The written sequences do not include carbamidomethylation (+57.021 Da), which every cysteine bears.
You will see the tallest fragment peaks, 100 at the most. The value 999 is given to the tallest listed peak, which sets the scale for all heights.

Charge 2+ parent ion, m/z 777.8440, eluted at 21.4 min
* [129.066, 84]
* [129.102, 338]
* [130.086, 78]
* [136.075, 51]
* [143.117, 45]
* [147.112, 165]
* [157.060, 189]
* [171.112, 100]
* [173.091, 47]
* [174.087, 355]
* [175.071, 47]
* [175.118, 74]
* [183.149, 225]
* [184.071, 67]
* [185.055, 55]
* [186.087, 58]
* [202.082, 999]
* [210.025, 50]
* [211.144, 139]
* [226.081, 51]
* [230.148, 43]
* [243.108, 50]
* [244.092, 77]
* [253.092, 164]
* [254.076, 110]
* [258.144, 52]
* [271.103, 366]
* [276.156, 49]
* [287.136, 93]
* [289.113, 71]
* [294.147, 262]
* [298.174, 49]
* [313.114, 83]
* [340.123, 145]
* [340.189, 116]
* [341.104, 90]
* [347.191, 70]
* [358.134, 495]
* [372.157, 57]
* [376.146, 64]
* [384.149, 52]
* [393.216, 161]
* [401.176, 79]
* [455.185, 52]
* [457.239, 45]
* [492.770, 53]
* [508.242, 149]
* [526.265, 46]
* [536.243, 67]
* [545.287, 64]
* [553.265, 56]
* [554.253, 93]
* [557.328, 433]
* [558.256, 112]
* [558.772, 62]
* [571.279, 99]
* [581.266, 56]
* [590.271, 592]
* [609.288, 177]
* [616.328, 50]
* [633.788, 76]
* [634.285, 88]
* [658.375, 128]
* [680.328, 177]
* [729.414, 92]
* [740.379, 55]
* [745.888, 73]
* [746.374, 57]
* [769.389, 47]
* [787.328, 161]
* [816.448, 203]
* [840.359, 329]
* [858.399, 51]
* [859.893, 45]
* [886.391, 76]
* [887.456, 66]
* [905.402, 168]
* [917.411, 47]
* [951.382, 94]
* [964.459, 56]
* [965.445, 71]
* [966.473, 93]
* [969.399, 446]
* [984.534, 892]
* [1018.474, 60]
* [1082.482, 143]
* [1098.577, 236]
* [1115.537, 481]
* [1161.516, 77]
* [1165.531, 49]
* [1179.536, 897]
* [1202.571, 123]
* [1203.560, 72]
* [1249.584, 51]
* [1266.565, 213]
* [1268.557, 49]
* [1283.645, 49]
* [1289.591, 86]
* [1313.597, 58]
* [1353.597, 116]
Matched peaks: y1 (147.112), y2 (294.147), y3 (393.216), y4 (508.242), y5 (609.288), y6 (680.328), y7 (840.359), y8 (969.399), y9 (1082.482), y10 (1179.536), y10++ (590.271), y11 (1266.565), y11++ (633.788), y12 (1353.597), b2 (202.082), b3 (289.113), b4 (376.146), y1-H2O (129.102), y1-NH3 (130.086), y2-CH4SO (230.148), y6-CH4SO (616.328), y8-CH4SO (905.402), y8-H2O (951.382), y10-CH4SO (1115.537), y10-H2O (1161.516), y10-H2O++ (581.266), y11-CH4SO (1202.571), b2-H2O (184.071), b2-NH3 (185.055), b3-H2O (271.103), b4-H2O (358.134), b5-H2O (455.185), a2 (174.087), int. SS-H2O (157.060), int. AT (173.091), int. SS (175.071), int. PI-CO (183.149), int. PI (211.144), int. SPI (298.174), int. PIE (340.189), y11++ iso1 (634.285)
Rank 1: NSSSPIECATDVM[Oxidation]K
ID confidence: firm, 99%
Modified residues: oxidation on M13; Formula: C61H103N17O26S2; Theoretical neutral mass: 1553.6702 Da; Precursor error: +2.1 ppm; Bonds covered: 12 of 13; Residues whose order the peaks leave open: N1-S2
Likely interfering peptide: VATGQNPASATPLAEK/2 at m/z 777.91, with b2 (171.112), y2 (276.156), y3 (347.191), b5 (457.239), y5 (557.328), b6 (571.279), y6 (658.375), y7 (729.414), y8 (816.448), y10 (984.534), y11 (1098.577)

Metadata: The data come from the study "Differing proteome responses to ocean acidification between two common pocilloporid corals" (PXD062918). The sample analysed here came from Stylophora pistillata. The study asks how two pocilloporid corals, Stylophora pistillata and Pocillopora damicornis, adjust their proteomes to ocean acidification. Colonies were kept for about two months in seawater at control (~480 ppm), moderate (~940 ppm) or high (~2800 ppm) pCO2, and whole-body tissue was analysed by label-free quantitative proteomics with three or more replicates per species and treatment. Tissue lysed in 5% SDS buffer with grinding and sonication, reduced (DTT), alkylated (IAA), ethanol-precipitated, digested with trypsin, C18 SPE desalted; label-free LC-MS/MS on Q Exactive HF (P. damicornis) and Orbitrap Fusion Lumos. Experimental condition: material: whole body tissue; treatment: seawater pCO2 ~940 ppm; time: 62 days; medium: seawater at 28 C; method: Q Exactive HF, label-free. The digesting enzyme was trypsin. Peptides were fragmented with HCD.